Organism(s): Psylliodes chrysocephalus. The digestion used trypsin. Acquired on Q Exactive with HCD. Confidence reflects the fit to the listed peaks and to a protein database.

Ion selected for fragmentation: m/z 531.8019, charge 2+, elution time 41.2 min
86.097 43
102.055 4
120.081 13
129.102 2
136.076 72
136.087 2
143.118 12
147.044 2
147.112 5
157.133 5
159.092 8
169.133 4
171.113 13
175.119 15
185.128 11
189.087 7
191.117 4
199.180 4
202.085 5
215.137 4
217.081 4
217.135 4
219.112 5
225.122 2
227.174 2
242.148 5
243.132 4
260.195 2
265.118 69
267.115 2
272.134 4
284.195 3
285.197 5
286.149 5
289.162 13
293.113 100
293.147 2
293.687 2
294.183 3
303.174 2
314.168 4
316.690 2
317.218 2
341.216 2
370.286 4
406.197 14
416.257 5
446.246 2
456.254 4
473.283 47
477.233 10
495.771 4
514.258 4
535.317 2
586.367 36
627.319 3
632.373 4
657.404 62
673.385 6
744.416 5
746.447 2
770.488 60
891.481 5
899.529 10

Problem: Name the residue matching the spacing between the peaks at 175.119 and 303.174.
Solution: The interval measures 128.055 and matches glutamine (Q), residue mass 128.059.

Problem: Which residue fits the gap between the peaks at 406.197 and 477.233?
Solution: That is a gap of 71.036, so it matches alanine (A) (residue mass 71.037).

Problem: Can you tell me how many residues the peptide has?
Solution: 9 amino acid residues.

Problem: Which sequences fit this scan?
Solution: YEIAIGLQR
Probability: 0.99

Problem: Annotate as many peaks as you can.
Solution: 86.097 is immonium L/I, 102.055 is immonium E, 136.076 is immonium Y, 143.118 is internal-IG-CO, 157.133 is internal-IA-CO, 171.113 is internal-IG, 175.119 is y1, 185.128 is internal-IA, 215.137 is internal-EI-CO, 225.122 is internal-EI-H2O, 242.148 is internal-LQ, 243.132 is internal-EI, 265.118 is a2, 284.195 is internal-IGL, 286.149 is y2-NH3, 293.113 is b2, 293.687 is y5++, 303.174 is y2, 314.168 is internal-EIA, 406.197 is b3, 416.257 is y3, 456.254 is y4-NH3, 473.283 is y4, 477.233 is b4, 586.367 is y5, 657.404 is y6, 770.488 is y7, 899.529 is y8

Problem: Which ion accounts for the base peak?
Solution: The ion observed at m/z 293.113 is b2. It represents the first 2 residues (YE), charge 1+.

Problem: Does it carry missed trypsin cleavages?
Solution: It has none.

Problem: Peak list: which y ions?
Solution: y1, y2, y3, y4, y5, y6, y7 and y8.

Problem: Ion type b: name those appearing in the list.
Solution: b2, b3 and b4.